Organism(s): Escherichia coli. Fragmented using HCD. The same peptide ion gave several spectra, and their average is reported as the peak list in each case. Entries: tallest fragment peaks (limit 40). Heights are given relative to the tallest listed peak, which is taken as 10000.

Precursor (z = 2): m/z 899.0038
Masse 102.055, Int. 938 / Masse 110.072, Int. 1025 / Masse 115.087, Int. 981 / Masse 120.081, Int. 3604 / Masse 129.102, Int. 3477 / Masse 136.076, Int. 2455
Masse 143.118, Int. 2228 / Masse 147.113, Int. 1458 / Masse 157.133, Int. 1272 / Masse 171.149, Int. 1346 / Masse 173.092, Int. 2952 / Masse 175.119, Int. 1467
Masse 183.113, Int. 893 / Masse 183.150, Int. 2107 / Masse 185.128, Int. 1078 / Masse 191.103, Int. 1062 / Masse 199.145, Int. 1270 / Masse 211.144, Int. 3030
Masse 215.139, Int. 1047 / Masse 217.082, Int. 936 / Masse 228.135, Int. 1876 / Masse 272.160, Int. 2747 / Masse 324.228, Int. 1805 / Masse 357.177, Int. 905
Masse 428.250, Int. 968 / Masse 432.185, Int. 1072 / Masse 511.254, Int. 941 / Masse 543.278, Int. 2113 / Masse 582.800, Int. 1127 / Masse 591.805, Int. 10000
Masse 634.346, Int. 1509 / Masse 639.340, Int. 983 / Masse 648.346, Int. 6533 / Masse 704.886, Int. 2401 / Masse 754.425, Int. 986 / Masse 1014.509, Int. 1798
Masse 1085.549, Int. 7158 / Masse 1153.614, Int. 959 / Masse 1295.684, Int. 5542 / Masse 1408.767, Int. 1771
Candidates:
- GAVETAEKLDAPLIVVAT [0.99]
Calculated monoisotopic mass: 1795.9931 Da
Matched intensity: 71%
Protein match: Pyruvate kinase I (pykF, P0AD61)
Protein's organism: Escherichia coli
Annotation:
m/z 191.103: y2+
m/z 228.135: b3+
m/z 357.177: b4+
m/z 1014.509: b10+
m/z 1085.549: b11+
m/z 543.278: b11++
m/z 591.805: b12++
m/z 1295.684: b13+
m/z 648.346: b13++
m/z 1408.767: b14+
m/z 704.886: b14++
m/z 754.425: b15++
m/z 102.055: y1-H2O+
m/z 173.092: y2-H2O+
m/z 272.160: y3-H2O+
m/z 511.254: b6-H2O+
m/z 582.800: b12-H2O++
m/z 639.340: b13-H2O++
m/z 171.149: int VV-CO
m/z 183.150: int PL-CO
m/z 199.145: int VV
m/z 211.144: int PL
m/z 324.228: int PLI
m/z 428.250: int KLDA